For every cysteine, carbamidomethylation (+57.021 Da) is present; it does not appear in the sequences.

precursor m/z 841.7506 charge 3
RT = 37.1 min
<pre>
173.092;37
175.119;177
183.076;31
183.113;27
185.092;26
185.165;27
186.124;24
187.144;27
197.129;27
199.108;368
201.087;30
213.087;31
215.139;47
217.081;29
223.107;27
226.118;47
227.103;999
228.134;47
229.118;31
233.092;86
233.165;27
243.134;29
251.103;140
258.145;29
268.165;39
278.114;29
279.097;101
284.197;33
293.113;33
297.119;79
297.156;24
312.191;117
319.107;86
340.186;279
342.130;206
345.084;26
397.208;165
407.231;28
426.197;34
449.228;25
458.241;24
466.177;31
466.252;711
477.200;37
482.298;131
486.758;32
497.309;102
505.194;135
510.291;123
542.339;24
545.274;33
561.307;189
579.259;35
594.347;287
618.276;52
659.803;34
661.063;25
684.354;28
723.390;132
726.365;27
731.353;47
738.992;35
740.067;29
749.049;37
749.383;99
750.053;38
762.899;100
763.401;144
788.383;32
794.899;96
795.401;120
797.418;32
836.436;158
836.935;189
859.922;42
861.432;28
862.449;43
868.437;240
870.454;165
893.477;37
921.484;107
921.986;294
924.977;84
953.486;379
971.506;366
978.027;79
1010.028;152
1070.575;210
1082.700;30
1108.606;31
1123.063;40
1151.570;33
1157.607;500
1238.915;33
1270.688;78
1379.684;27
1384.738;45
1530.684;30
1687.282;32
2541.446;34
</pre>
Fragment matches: y1 175.12, int DP-CO 185.09, int PE-CO 199.11, int DP 213.09, int EI-CO 215.14, int PE 227.10, int NL 228.13, int EI 243.13, a2 251.10, int EK 258.15, b2 279.10, int IGI 284.20, int GM(+15.99)N 319.11, int PEI 340.19, int DPE 342.13, int PEIG 397.21, y4-NH3 449.23, int FGM(+15.99)N 466.18, y4 466.25, a4 477.20, b4 505.19, int PEIGI 510.29, y5 594.35, b5 618.28, y12-NH3^2 684.35, y6 723.39, y20^3 749.05, y14-CH4SO^2 762.90, y14-CH4SO^2 M+1 763.40, b7 788.38, y14^2 794.90, y14^2 M+1 795.40, y15-CH4SO^2 836.44, y15-CH4SO^2 M+1 836.94, y15-NH3^2 859.92, y15^2 868.44, y7 870.45, y17-CH4SO^2 921.48, y16^2 924.98, y17^2 953.49, y8 971.51, y18-CH4SO^2 978.03, y18^2 1010.03, y9 1070.58, y10 1157.61, y11 1270.69, y12 1384.74
First choice: YDPEIGIFGM(+15.99)NLSVTFEKPGHR
Conf.: confident, 99%
Other contenders: -
Chemical formula: C114H171N29O34S
Calculated monoisotopic mass: 2522.2264 Da
Mass error: +1.4 ppm
Share of listed intensity explained: 75%
Bonds covered: 16 of 21
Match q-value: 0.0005
From protein: Large ribosomal subunit protein uL5 (rpl5, O26124)
Position in protein: 112-133
Residues the ladder does not order: Y1-D2, P3-E4, G9-M10, P19-H21

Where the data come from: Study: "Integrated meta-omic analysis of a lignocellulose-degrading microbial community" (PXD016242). Experimental condition: organism: SEM1b microbial consortium (Ruminiclostridium thermocellum, Coprothermobacter proteolyticus, Methanothermobacter thermautotrophicus and others); material: cells from culture; medium: spruce cellulose medium; time: 13 h. Protease: trypsin. Acquisition: HCD on Q Exactive.